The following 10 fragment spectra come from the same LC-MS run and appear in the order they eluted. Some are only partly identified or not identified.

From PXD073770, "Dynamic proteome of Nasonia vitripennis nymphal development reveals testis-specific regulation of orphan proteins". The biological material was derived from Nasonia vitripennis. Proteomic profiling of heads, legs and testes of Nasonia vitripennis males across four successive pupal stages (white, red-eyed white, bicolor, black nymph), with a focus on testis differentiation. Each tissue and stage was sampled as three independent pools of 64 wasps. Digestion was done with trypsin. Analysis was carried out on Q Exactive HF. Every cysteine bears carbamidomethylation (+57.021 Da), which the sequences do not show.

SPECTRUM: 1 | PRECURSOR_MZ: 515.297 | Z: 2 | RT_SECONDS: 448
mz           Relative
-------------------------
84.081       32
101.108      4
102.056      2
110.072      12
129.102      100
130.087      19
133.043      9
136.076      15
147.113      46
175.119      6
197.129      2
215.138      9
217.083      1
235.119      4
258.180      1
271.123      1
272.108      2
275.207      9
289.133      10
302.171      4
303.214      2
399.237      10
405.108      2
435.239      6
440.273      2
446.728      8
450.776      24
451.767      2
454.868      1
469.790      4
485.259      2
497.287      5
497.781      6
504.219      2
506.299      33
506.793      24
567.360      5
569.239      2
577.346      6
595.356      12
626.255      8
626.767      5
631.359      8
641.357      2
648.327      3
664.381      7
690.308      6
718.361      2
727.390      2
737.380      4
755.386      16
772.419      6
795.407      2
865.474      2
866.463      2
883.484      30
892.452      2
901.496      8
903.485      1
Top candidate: EIRPVCKK [moderate]
Precursor neutral mass: 1028.579 Da
Annotation: 129.102 = y1-H2O | 147.113 = y1 | 506.299 = prec-H2O(2+) | 84.081 = immonium K-NH3 | 883.484 = b7 | 450.776 = y7(2+) | 130.087 = y1-NH3 | 755.386 = b6 | 595.356 = b5 | 399.237 = b3 | 289.133 = int CK | 215.138 = a2 | 133.043 = immonium C(cam) | 275.207 = y2 | 631.359 = y5 | 577.346 = b5-H2O | 435.239 = y3 | 567.360 = a5 | 101.108 = immonium K | 737.380 = b6-H2O | 102.056 = a1 | 865.474 = b7-H2O | 197.129 = int PV | 866.463 = b7-NH3 | 727.390 = a6 | 258.180 = y2-NH3

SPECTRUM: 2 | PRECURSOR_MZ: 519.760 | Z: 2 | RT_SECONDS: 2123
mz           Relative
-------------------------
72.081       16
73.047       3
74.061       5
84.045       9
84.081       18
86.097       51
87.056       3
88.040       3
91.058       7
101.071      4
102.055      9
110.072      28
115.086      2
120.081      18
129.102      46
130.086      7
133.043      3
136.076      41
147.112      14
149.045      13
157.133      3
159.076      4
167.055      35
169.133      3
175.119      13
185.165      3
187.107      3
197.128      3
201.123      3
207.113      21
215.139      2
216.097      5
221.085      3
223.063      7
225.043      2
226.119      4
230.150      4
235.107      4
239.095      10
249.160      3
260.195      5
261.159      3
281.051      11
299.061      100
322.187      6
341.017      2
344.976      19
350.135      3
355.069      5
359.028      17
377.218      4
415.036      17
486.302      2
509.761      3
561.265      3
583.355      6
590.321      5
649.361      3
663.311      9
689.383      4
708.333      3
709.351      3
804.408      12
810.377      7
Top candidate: AYDVTNIDK [moderate]
Precursor neutral mass: 1037.505 Da
Annotation: 86.097 = immonium L/I | 129.102 = y1-H2O | 136.076 = immonium Y | 207.113 = a2 | 84.081 = immonium K-NH3 | 72.081 = immonium V | 147.112 = y1 | 804.408 = y7 | 130.086 = y1-NH3 | 74.061 = immonium T | 590.321 = y5 | 235.107 = b2 | 689.383 = y6 | 350.135 = b3 | 87.056 = immonium N | 88.040 = immonium D

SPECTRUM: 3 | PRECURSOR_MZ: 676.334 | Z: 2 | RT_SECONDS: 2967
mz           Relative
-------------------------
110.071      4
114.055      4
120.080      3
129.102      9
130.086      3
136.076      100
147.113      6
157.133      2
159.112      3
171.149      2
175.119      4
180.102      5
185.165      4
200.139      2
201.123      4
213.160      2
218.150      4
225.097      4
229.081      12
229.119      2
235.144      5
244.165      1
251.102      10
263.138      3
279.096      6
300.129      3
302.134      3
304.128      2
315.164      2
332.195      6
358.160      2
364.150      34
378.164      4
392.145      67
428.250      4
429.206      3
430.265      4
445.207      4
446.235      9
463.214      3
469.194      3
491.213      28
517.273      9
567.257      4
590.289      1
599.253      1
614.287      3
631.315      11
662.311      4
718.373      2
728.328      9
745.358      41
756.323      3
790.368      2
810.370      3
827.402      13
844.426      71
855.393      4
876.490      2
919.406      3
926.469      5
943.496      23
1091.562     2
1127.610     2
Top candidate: no confident match
Precursor neutral mass: 1350.653 Da

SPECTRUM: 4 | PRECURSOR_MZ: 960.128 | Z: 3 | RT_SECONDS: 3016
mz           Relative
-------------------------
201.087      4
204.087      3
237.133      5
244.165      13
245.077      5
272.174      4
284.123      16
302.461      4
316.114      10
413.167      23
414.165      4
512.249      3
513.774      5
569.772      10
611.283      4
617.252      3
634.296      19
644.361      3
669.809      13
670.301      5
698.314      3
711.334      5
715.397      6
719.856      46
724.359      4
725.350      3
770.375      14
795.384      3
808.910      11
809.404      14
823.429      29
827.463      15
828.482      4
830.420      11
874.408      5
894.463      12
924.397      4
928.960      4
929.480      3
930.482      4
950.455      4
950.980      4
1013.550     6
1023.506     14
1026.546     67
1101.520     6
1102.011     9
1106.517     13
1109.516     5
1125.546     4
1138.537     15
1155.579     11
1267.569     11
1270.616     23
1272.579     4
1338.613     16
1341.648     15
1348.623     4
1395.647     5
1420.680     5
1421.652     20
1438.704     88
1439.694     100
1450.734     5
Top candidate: none found
Precursor neutral mass: 2877.362 Da

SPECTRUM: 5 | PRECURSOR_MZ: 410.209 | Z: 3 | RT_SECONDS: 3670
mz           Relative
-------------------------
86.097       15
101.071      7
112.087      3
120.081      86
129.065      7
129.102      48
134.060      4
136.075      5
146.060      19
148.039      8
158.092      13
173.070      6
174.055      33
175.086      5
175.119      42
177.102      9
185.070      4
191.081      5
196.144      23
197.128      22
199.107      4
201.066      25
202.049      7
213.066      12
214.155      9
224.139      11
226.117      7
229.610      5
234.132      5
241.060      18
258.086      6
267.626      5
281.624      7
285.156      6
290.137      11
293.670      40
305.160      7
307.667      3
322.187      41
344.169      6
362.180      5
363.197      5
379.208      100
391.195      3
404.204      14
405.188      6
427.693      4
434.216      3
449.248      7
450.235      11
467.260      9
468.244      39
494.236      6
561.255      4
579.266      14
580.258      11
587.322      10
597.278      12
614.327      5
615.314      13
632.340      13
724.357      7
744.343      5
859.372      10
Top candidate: unknown
Precursor neutral mass: 1227.605 Da

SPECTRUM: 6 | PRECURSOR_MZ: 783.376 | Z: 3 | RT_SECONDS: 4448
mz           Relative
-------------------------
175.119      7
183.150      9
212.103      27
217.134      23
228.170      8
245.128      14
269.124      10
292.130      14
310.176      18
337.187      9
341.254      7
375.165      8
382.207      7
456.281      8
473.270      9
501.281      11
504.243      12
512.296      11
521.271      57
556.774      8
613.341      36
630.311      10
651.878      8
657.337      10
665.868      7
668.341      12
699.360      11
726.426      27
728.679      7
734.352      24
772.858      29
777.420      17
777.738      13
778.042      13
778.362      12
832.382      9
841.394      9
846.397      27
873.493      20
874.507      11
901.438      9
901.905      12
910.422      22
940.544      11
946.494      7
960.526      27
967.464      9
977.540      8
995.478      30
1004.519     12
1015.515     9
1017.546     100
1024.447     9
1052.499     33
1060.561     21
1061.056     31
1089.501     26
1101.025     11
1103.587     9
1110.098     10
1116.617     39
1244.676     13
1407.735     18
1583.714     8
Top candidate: FPNGLQFPSRNGNSYFPNYK selected as M+1 [moderate]
Precursor neutral mass: 2347.106 Da (M+1 peak)
Annotation: 521.271 = y4 | 1089.501 = y9 | 217.134 = a2 | 310.176 = y2 | 245.128 = b2 | 504.243 = y4-NH3 | 668.341 = y5 | 1101.025 = b19(2+) | 657.337 = b6
Probably co-isolated: KVLDNEKIYQVGSFITSHLR [z=3] - 175.119 = y1 | 228.170 = b2 | 341.254 = b3 | 456.281 = b4 | 512.296 = y4 | 613.341 = y5 | 726.426 = y6 | 873.493 = y7 | 940.544 = b8 | 960.526 = y8 | 1017.546 = y9 | 1116.617 = y10 | 1244.676 = y11 | 1407.735 = y12

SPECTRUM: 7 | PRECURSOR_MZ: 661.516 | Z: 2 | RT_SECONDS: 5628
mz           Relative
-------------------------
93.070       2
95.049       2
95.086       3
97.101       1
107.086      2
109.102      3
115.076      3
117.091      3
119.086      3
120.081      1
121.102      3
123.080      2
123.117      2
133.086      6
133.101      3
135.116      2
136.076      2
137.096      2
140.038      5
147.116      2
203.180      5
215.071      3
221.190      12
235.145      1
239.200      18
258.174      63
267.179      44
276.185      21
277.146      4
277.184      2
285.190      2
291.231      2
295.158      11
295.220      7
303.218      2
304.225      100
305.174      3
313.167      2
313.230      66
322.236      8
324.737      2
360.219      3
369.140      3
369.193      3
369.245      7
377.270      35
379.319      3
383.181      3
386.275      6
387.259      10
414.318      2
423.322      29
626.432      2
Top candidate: no reliable match
Precursor neutral mass: 1321.017 Da

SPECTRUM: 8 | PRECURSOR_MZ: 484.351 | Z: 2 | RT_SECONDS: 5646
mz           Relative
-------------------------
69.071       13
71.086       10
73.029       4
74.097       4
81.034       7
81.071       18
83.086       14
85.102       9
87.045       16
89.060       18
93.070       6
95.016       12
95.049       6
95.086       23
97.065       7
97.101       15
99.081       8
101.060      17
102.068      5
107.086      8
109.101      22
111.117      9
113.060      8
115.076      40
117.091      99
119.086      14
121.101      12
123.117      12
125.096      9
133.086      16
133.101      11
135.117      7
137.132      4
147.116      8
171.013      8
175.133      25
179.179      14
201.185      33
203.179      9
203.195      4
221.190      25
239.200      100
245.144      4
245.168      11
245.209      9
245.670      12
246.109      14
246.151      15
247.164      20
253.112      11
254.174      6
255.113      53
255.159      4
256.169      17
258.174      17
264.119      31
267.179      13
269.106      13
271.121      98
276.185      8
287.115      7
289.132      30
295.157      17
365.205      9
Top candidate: unknown
Precursor neutral mass: 966.687 Da

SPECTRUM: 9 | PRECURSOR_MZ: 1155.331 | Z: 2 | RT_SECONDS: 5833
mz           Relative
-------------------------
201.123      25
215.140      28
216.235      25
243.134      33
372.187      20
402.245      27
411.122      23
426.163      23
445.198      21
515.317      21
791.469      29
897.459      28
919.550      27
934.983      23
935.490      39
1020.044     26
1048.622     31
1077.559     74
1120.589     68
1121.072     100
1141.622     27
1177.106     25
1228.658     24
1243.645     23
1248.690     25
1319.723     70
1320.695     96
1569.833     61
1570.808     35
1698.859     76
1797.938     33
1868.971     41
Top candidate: unidentified
Precursor neutral mass: 2308.647 Da

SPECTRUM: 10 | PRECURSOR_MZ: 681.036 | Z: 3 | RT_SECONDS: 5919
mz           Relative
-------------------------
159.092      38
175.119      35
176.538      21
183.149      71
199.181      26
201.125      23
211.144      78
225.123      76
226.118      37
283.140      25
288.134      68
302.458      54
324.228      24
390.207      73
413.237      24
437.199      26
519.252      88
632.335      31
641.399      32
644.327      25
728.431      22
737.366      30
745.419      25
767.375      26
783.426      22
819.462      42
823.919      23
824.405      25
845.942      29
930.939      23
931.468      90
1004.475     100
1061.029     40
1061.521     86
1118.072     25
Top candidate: none found
Precursor neutral mass: 2040.086 Da